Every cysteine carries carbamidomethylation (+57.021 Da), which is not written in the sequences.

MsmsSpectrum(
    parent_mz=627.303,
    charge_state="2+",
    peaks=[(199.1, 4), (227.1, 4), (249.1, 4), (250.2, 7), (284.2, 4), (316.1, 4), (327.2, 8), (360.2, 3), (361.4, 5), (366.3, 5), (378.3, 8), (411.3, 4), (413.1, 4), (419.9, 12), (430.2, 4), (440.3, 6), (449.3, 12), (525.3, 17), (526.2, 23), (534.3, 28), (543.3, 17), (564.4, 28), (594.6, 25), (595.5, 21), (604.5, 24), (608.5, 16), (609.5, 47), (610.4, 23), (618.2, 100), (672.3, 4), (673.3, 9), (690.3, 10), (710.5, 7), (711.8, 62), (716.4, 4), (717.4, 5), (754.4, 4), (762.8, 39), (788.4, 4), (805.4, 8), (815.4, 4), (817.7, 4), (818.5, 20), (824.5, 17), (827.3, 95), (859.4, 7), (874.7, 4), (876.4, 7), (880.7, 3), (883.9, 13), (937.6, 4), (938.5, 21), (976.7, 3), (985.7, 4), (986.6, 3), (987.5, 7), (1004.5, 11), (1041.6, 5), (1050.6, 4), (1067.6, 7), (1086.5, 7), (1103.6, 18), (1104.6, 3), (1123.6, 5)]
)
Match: GEENLM[+15.9949]DAQVK[+4.0251] (0.99)
Modified residues: oxidation on M6 and a SILAC label on K11 | Molecular formula: C50H80[2H]4N14O21S | Theoretical neutral mass: 1252.5907 Da | Explained intensity: 45% | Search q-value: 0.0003 | Protein match: T-complex protein 1 subunit theta (CCT8, P50990) | Organism: Homo sapiens | Neutral mass: 1252.591 Da | Residues whose order the peaks leave open: G1-E2
Identified fragments:
* 250.2 = y2
* 378.3 = y3
* 449.3 = y4
* 564.4 = y5
* 824.5 = y7
* 938.5 = y8
* 1067.6 = y9
* 534.3 = y9²⁺
* 316.1 = b3
* 430.2 = b4
* 543.3 = b5
* 690.3 = b6
* 805.4 = b7
* 876.4 = b8
* 1004.5 = b9
* 1103.6 = b10
* 360.2 = y3-H2O
* 361.4 = y3-NH3
* 1050.6 = y9-NH3
* 413.1 = b4-NH3
* 525.3 = b5-H2O
* 526.2 = b5-NH3
* 672.3 = b6-H2O
* 673.3 = b6-NH3
* 788.4 = b7-NH3
* 859.4 = b8-NH3
* 987.5 = b9-NH3
* 1086.5 = b10-NH3
* 618.2 = prec-H2O²⁺
* 1104.6 = b10 iso1

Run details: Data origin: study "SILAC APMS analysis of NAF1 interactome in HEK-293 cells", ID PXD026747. Source organism: Homo sapiens. Sample details: strain: Flp-In T-REx 293; material: cells; time: 3 h induction. The digestion used trypsin. Mass spectrometer: LTQ Orbitrap Elite. Fragment m/z values are accurate only to about 0.5.